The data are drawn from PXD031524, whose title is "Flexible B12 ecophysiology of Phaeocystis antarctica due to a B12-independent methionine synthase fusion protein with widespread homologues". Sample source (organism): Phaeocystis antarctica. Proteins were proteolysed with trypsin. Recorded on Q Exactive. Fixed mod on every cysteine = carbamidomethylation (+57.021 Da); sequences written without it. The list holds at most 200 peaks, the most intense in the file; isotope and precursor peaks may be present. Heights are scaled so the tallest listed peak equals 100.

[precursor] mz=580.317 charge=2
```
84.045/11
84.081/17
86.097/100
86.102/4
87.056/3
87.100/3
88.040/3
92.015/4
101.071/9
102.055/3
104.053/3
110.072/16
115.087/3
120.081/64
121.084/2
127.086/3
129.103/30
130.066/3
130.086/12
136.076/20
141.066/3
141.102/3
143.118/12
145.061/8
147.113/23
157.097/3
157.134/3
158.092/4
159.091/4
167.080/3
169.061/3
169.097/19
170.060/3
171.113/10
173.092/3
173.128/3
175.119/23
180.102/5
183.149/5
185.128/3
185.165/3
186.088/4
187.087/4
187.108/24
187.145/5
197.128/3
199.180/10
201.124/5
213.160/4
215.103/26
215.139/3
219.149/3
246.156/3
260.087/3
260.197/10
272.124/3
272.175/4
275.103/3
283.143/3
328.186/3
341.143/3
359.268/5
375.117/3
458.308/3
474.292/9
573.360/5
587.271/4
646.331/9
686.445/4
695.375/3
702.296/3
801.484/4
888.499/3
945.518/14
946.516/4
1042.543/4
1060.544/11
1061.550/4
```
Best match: VDGSDLVDVLK
Reliability: almost certain
Calculated mass: 1158.6132 Da
Matched intensity: 51%
Protein match: Transketolase-like pyrimidine-binding domain-containing protein (PANT1444_LOCUS12435, A0A6T7SKE6)
Measured neutral mass: 1158.619 Da
Order taken from the database: S4-D5
Annotated peaks:
84.081	imm K-NH3
86.097	imm L/I
87.100	imm L/I isotope
88.040	imm D
129.103	y1-H2O+
130.086	y1-NH3+
145.061	internal GS
147.113	y1+
185.165	internal LV-CO
187.108	a2+
213.160	internal LV
215.103	b2+
260.087	internal DGS
260.197	y2+
272.124	b3+
328.186	internal DLV
341.143	b4-H2O+
359.268	y3+
375.117	internal DGSD
474.292	y4+
573.360	y5+
587.271	b6+
686.445	y6+
888.499	y8+
945.518	y9+
946.516	y9+ isotope
1042.543	y10-H2O+
1060.544	y10+
1061.550	y10+ isotope